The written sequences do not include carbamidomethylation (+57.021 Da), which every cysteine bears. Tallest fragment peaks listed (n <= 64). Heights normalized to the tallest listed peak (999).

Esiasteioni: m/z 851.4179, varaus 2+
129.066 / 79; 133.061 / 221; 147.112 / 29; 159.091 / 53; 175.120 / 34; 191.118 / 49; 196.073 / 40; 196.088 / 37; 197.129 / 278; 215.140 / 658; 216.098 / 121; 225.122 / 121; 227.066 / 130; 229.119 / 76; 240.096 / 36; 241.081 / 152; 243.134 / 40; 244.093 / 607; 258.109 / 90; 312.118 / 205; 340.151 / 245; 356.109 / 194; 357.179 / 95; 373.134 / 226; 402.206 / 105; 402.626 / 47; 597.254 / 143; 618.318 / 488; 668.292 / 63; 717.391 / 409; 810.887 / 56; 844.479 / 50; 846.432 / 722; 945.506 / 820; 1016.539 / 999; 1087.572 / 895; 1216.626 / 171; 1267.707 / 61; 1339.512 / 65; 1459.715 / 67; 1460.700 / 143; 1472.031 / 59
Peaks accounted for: 215.140: a2; 216.098: internal SQ; 225.122: b2-H2O; 229.119: internal ID; 240.096: internal QE-H2O; 243.134: b2; 244.093: internal DQ; 258.109: internal QE; 340.151: b3-H2O; 357.179: internal IDQ; 373.134: internal DQE; 597.254: b5-H2O; 618.318: y5; 668.292: b6-H2O; 717.391: y6; 846.432: y7; 945.506: y8; 1016.539: y9; 1087.572: y10; 1216.626: y11; 1459.715: y13
Best match: EIDQEAAVEVSQLRD
Chance of being right: 99%
PTMs: none
Chemical formula: C70H116N20O29
Monoisotopic mass: 1700.8217 Da
Precursor mass error: -0.3 ppm
Backbone bonds with an ion: 8 of 14
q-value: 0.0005
Termini: one end was not made by the enzyme
Order not fixed by the main ion series: E1-I2, D3-Q4, S11-D15

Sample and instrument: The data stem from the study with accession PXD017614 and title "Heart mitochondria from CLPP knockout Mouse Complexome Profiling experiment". Sample origin: Mus musculus. Sample details: material: heart mitochondria; extract: digitonin, BN-PAGE gel slices. The digestion used trypsin. The spectra were recorded on Q Exactive. Where isotope peaks gave a fragment's charge, it was converted to its singly charged m/z.